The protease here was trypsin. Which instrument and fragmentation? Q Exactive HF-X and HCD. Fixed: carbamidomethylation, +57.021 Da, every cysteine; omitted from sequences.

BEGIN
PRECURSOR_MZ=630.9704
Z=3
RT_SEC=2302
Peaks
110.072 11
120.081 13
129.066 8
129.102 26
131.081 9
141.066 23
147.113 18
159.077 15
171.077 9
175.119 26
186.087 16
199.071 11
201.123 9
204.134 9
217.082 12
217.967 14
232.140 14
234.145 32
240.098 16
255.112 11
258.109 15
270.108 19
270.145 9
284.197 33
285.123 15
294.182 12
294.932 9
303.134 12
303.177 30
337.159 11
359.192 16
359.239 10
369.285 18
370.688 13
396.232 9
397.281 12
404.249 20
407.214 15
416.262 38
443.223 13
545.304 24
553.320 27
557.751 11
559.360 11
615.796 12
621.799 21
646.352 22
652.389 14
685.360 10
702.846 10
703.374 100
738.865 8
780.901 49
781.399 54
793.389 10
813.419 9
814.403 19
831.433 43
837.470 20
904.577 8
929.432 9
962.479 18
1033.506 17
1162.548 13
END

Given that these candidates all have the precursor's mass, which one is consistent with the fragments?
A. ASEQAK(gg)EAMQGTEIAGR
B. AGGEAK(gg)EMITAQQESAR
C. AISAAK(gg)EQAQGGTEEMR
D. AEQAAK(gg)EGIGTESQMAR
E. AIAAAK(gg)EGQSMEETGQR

A = ASEQAK(gg)EAMQGTEIAGR. Matched b and y ion counts: 14 for A, 3 for B, 2 for C, 1 for D and 2 for E.

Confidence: very high
Assigned peaks: 129.066 internal AG | 131.081 a2 | 141.066 b2-H2O | 159.077 b2 | 175.119 y1 | 186.087 internal QG | 199.071 internal SE-H2O | 217.082 internal SE | 232.140 y2 | 240.098 internal EQ-H2O | 258.109 internal EQ | 270.108 b3-H2O | 303.177 y3 | 407.214 y8-H2O 2+ | 416.262 y4 | 443.223 internal AK(gg)E | 545.304 y5 | 646.352 y6 | 685.360 y7-H2O | 702.846 y12 2+ | 703.374 y7 | 793.389 y14-H2O 2+ | 813.419 y8-H2O | 814.403 y8-NH3 | 831.433 y8 | 929.432 b8 | 962.479 y9 | 1033.506 y10 | 1162.548 y11